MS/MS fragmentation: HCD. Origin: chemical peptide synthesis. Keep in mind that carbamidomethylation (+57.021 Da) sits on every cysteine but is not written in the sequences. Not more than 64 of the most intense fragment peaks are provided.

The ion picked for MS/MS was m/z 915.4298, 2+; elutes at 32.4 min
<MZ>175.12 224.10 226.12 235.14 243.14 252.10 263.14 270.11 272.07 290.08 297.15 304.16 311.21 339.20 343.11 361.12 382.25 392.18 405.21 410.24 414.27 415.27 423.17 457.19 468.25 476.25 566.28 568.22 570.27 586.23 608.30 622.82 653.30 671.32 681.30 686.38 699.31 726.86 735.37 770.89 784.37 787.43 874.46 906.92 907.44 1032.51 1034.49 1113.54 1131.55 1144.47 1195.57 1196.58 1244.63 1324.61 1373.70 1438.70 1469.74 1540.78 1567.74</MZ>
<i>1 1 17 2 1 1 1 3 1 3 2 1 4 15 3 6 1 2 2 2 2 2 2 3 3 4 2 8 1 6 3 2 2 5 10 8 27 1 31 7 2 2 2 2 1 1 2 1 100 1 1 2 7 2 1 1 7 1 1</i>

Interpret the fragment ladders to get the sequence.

The precursor is at m/z 915.4298, its charge is 2+, and its neutral mass is 1828.845 Da.

y series, reading in from the C-terminus, initial value water plus a proton (19.018):
y1 175.12: +156.10 = R
y2 304.16: +129.04 = E
y3 405.21: +101.05 = T
y4 476.25: +71.04 = A
y6 686.38: +210.13 = a gap that could be L/I + P
y7 787.43: +101.05 = T
y8 874.46: +87.03 = S
y9 1034.49: +160.03 = C(+57.02)
y10 1131.55: +97.06 = P
y11 1244.63: +113.08 = L/I
y13 1469.74: +225.11 = a gap that could be P + Q
y14 1540.78: +71.04 = A
Subtracting the last y ion from MH+: 289.07 = a gap that could be C(+57.02) + E

Take a proton (1.007) as the start and read the b series from the N-terminus:
b2 290.08: +289.07 = a gap that could be C(+57.02) + E
b3 361.12: +71.04 = A
b5 586.23: +225.11 = a gap that could be P + Q
b6 699.31: +113.08 = L/I
b? 1144.47: +445.16 = residues left unassigned

Putting the steps together: {289.07}A{225.11}LPCST{210.13}ATER. This is not a full sequence. Each L may be isoleucine.

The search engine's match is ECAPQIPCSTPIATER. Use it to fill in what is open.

289.07 Da is EC[Carbamidomethyl], whose residues add up to 289.073.
225.11 Da is PQ, whose residues add up to 225.111.
210.13 Da is PI, whose residues add up to 210.137.
Peptide mass: 1828.845 Da (calculated).

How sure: high
Annotated peaks:
ion	m/z
y1	175.12
int(PQ)	226.12
b2-H2O	272.07
b2	290.08
int(APQ)	297.15
y2	304.16
int(PQI)	339.20
b3-H2O	343.11
b3	361.12
y3	405.21
int(APQI)	410.24
int(CAPQ)	457.19
y4	476.25
y10++	566.28
b5-H2O	568.22
b5	586.23
y11++	622.82
a6	671.32
b6-H2O	681.30
y6	686.38
b6	699.31
y13-NH3++	726.86
y13++	735.37
y14++	770.89
y7	787.43
y8	874.46
precursor-NH3++	906.92
y9	1034.49
y10-H2O	1113.54
y10	1131.55
b10	1144.47
y11	1244.63
y13	1469.74
y14	1540.78